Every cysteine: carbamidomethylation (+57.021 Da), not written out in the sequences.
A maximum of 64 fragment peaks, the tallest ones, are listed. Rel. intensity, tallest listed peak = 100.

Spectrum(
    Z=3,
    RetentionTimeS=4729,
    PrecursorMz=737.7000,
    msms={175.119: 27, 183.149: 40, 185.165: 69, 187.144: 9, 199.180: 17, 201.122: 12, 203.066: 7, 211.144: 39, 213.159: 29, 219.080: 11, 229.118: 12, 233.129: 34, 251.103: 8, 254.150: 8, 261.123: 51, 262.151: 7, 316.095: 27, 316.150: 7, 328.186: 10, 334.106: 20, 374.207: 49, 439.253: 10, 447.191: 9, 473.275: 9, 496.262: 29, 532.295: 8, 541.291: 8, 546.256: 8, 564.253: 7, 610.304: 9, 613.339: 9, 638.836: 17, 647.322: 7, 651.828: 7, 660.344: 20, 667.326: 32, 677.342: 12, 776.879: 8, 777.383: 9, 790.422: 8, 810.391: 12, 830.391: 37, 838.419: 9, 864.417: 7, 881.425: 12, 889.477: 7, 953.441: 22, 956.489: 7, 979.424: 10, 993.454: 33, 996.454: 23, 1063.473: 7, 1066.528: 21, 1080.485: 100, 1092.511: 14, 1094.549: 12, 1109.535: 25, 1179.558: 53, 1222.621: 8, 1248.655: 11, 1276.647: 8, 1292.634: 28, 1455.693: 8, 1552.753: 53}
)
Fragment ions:
y1 +R: 175.12
y2 +S: 262.15
y4 +PH: 496.26
y5 +N: 610.30
y6 +G: 667.33
y7 +Y: 830.39
y8 +Y: 993.45
y9 +S: 1080.49
y10 +V: 1179.56
y11 +L: 1292.63
y12 +Y: 1455.69
y13 +P: 1552.75
y13^2+: 776.88
b2 +VL: 213.16
b3 +D: 328.19
b5 +SM: 546.26
a2: 185.17
int(LP-CO): 183.15
int(LD-CO): 201.12
int(DS): 203.07
int(LP): 211.14
int(SM): 219.08
int(LD): 229.12
int(PY-CO): 233.13
int(SY): 251.10
int(PY): 261.12
int(DSM-H2O): 316.10
int(LDS): 316.15
int(DSM): 334.11
int(LPY): 374.21
int(LDSM): 447.19
int(PYLV): 473.28
y13^2+ M+1: 777.38
Top candidate: VLDSMLPYLVSYYGNPHSR
Chance of being right: 99%
Not ruled out: none close
PTMs: none
Formula: C101H151N25O29S
Mass error: -2.2 ppm
Share of listed intensity explained: 71%
Bonds covered: 15 of 18
Protein: cysteine desulfurase (DPMN_070462, A0A9D3Z366)
Position in protein: 47-65

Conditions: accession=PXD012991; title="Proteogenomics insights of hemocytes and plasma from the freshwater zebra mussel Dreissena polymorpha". The material is from Dreissena polymorpha. Digest: trypsin. The instrument used was Q Exactive.